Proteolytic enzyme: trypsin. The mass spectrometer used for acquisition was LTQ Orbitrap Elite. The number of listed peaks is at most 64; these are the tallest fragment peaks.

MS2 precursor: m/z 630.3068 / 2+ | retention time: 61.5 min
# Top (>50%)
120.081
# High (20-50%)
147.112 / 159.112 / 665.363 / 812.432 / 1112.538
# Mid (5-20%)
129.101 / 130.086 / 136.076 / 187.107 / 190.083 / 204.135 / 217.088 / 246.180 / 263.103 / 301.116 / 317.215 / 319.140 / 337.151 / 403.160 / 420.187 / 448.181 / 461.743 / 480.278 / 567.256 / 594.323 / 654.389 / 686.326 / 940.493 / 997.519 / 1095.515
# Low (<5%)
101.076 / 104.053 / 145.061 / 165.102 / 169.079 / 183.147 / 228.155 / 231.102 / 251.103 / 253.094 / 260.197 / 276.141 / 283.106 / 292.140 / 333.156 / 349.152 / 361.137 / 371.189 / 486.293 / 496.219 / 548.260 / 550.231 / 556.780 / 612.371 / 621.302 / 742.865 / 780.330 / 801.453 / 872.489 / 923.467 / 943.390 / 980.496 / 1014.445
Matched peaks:
147.112  y1 +K
246.180  y2 +V
317.215  y3 +A
480.278  y4 +Y
594.323  y5 +N
665.363  y6 +A
812.432  y7 +F
940.493  y8 +Q
997.519  y9 +G
1112.538  y10 +N[Deamidated]
556.780  y10++
263.103  b2 +FN[Deamidated]
448.181  b4 +GQ
780.330  b7 +FAN
943.390  b8 +Y
1014.445  b9 +A
129.101  y1-H2O
130.086  y1-NH3
923.467  y8-NH3
980.496  y9-NH3
1095.515  y10-NH3
548.260  y10-NH3++
420.187  a4
621.302  precursor-H2O++
301.116  internal N[Deamidated]GQ
333.156  internal GQF
349.152  internal ANY
496.219  internal FANY
120.081  Imm-F
136.076  Imm-Y
Sequence: FN[Deamidated]GQFANYAVK, 0.99
Modified residues: deamidation on N2 | Elemental formula: C59H82N14O17 | Theoretical neutral mass: 1258.5982 Da | Error: +0.6 ppm | Intensity explained: 69% | Backbone bonds with an ion: 10 of 10 | Measured neutral mass: 1258.599 Da | Order not shown by the fragments: none